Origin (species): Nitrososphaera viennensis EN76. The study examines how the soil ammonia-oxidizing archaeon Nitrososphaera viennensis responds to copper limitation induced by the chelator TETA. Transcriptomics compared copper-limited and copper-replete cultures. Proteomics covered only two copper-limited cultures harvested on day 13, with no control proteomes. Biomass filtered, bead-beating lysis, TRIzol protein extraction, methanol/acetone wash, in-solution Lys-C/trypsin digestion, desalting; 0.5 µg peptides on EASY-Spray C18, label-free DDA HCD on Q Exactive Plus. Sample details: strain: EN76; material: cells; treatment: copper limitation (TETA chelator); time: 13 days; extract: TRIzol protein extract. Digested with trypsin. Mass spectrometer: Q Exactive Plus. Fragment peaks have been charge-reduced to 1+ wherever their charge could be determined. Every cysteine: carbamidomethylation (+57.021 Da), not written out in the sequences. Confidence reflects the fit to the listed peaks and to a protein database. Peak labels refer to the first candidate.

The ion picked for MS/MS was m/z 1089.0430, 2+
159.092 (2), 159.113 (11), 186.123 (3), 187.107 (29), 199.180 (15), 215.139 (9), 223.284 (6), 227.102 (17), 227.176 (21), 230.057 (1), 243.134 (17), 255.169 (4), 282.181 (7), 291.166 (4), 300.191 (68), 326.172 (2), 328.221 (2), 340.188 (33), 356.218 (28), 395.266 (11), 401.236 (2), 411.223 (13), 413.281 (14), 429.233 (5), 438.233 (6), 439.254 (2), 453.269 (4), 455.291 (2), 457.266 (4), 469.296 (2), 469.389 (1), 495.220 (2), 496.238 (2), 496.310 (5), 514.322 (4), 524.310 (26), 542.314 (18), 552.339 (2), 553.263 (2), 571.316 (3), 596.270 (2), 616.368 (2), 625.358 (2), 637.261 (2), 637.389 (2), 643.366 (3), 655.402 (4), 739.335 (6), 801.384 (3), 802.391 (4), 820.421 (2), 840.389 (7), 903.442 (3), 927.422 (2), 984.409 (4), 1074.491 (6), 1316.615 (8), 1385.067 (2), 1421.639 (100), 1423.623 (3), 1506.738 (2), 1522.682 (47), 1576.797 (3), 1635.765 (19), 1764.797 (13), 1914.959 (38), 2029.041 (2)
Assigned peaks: 291.166 y3 +GKS; 438.233 y4 +F; 553.263 y5 +D; 739.335 y6 +W; 840.389 y7 +T; 927.422 y8 +S; 1074.491 y9 +F; 1421.639 y12 +PSY; 1522.682 y13 +T; 1635.765 y14 +I; 1764.797 y15 +E; 187.107 b2 +SV; 300.191 b3 +L; 413.281 b4 +L; 542.314 b5 +E; 655.402 b6 +I; 282.181 b3-H2O; 395.266 b4-H2O; 524.310 b5-H2O; 637.389 b6-H2O; 159.113 a2; 514.322 a5; 186.123 GK internal; 199.180 LL-CO internal; 215.139 IT internal; 227.176 LL internal; 243.134 LE internal; 356.218 LLE internal; 457.266 LEIT internal; 495.220 PSYF internal; 159.092 W immonium
Best candidate: SVLLEITPSYFSTWDFGKS 99%
Modified residues: none; Monoisotopic mass: 2176.0728 Da; Backbone bonds with an ion: 13 of 18; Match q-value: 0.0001; Protein: Putative Pyridoxamine 5'-phosphate oxidase (NVIE_007030, A0A060HP24); Position in protein: 138-156